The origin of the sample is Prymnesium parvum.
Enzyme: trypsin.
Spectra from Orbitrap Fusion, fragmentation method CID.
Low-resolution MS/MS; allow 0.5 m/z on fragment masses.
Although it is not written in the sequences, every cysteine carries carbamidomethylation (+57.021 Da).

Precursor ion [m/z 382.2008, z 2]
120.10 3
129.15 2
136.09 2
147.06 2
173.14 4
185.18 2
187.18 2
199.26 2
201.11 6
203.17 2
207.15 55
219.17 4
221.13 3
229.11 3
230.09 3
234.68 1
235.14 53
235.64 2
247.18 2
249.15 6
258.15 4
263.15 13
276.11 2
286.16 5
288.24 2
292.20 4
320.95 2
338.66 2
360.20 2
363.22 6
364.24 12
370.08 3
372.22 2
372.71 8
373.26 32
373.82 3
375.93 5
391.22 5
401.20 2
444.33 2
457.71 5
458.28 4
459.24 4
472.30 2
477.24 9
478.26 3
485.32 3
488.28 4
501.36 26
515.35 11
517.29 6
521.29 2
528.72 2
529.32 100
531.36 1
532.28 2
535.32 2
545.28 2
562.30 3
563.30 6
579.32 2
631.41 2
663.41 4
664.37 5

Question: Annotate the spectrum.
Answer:
120.10	imm(F)
207.15	a2
235.14	b2
258.15	y2-H2O
276.11	y2
292.20	b3
363.22	a4
391.22	b4
472.30	y4
488.28	b5
529.32	y5

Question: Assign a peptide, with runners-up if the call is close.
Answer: SFGVPEK (near certain)

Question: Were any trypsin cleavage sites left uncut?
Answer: The peptide contains none.